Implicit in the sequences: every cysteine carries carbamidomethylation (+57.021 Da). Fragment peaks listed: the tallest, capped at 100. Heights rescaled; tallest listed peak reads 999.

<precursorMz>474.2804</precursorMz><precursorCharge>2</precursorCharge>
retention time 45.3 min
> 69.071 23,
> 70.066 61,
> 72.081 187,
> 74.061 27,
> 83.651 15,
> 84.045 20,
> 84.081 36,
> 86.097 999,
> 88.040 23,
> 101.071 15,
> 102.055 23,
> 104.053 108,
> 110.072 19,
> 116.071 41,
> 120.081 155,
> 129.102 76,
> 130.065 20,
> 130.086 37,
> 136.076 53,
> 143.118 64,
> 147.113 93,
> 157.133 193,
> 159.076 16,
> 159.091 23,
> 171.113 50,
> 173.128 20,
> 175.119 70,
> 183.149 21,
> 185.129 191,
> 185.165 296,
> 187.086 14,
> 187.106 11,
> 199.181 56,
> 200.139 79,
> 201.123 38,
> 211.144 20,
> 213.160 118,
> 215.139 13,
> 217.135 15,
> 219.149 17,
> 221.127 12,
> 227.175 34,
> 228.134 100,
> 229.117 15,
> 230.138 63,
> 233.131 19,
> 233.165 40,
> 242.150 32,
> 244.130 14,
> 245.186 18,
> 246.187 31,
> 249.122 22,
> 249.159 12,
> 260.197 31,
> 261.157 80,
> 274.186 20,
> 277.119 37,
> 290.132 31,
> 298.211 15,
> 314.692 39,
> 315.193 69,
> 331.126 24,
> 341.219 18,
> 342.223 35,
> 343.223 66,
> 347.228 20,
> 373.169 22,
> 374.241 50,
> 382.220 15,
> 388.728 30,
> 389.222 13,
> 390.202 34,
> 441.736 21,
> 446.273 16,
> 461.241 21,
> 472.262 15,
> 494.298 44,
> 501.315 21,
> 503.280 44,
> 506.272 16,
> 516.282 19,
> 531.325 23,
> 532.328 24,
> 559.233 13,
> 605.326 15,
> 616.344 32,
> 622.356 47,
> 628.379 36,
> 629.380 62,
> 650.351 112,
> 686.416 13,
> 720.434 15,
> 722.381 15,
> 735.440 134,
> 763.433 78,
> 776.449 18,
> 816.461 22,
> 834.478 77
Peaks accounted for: y1 = 147.113, y2 = 261.157, y3 = 374.241, y4 = 503.280, y5 = 650.351, y6 = 763.433, y6²⁺ = 382.220, y7 = 834.478, b2 = 185.129, b3 = 298.211, y1-H2O = 129.102, y1-NH3 = 130.086, y2-NH3 = 244.130, y7-H2O = 816.461, a2 = 157.133, internal-LN-CO = 200.139, internal-LN = 228.134, internal-FE-CO = 249.122, internal-FE = 277.119, internal-IFE = 390.202, internal-AIFE = 461.241, imm E-H2O = 84.045, imm K-NH3 = 84.081, imm L/I = 86.097, imm E = 102.055, imm F = 120.081
Candidate: IAIFELNK
Chance of being right: 99%
Modified residues: none
Matched intensity: 49%
Measured neutral mass: 946.546 Da
Order taken from the database: none

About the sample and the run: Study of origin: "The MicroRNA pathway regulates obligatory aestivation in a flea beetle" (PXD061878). This sample is of Psylliodes chrysocephalus origin. The sample: material: whole body, adult females (pool of 4). Digestion was done with trypsin. The peptide ions were fragmented by HCD; the mass spectrometer was Q Exactive.